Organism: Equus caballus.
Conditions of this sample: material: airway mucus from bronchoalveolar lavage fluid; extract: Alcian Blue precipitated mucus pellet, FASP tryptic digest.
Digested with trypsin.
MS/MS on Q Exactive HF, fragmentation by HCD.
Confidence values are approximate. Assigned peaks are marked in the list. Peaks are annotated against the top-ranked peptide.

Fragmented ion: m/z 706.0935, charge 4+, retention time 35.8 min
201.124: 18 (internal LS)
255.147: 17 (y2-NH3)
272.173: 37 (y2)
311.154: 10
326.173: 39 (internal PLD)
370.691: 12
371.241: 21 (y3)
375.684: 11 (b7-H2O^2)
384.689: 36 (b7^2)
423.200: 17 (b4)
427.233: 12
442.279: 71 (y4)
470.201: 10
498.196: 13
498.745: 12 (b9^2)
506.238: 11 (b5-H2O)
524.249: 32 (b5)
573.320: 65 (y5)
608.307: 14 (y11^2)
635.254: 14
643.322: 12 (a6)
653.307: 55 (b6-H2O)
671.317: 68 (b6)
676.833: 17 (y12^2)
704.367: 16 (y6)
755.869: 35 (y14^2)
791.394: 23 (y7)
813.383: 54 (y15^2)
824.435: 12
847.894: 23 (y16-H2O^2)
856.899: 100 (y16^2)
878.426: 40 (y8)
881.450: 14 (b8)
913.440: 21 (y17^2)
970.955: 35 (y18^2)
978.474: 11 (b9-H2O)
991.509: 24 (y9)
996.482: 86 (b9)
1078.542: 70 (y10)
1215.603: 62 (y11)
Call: GDIHTFPLDLSN[+0.9840]SAHHSLSSMMAVPR
Certainty: very strong
Mods: deamidation on N12
Chemical formula: C121H189N35O39S2
Matched intensity: 93%
Protein match: Immunoglobulin heavy constant mu (IGHM, H9GZQ9)
Location: 177-202
Protein's organism: Equus caballus
Order taken from the database: G1-H4, S13-A14, P25-R26